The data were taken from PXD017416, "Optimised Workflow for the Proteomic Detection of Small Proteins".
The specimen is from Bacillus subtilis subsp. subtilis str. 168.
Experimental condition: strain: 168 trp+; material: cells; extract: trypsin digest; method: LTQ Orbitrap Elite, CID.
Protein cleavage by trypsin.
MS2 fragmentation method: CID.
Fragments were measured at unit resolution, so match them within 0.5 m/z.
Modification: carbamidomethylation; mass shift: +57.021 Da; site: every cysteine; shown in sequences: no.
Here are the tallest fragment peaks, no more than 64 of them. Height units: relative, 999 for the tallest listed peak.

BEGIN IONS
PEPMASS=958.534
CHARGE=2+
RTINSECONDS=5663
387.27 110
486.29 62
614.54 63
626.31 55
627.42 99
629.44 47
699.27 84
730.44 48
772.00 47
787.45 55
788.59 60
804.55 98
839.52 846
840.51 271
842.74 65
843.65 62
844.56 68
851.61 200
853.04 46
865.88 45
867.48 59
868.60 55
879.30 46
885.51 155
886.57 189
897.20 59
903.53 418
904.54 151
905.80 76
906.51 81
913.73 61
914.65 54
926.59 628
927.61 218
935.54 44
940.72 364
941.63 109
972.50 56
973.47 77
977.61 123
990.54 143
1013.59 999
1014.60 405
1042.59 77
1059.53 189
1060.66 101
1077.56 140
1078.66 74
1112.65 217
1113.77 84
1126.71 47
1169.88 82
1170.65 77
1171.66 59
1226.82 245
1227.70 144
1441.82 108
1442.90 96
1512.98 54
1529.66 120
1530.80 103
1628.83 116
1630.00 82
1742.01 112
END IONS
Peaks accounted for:
387.27,y3 +VLR
486.29,y4 +V
614.54,y5 +Q
839.52,y7 +PQ
926.59,y8 +S
1013.59,y9 +S
1112.65,y10 +V
1226.82,y11 +N
1441.82,y13 +SQ
851.61,y15^2+ +FI
804.55,b7
903.53,b8 +V
990.54,b9 +S
1077.56,b10 +S
1628.83,b15
1742.01,b16 +L
787.45,b7-NH3
885.51,b8-H2O
886.57,b8-NH3
972.50,b9-H2O
973.47,b9-NH3
1059.53,b10-H2O
840.51,y7 iso1
904.54,b8 iso1
927.61,y8 iso1
1014.60,y9 iso1
1060.66,b10-H2O iso1
1078.66,b10 iso1
1113.77,y10 iso1
1227.70,y11 iso1
1442.90,y13 iso1
1630.00,b15 iso1
Best hit: TIFISQNVSSPQQVVLR
Confidence: very strong, 99%
Calculated monoisotopic mass: 1915.0527 Da; Intensity explained: 73%; From protein: Plipastatin synthase subunit D (ppsD, P94459); Taxon: Bacillus subtilis; Observed mass: 1915.053 Da; Residues the ladder does not order: T1-I2, F3-I4, S5-Q6, P11-Q12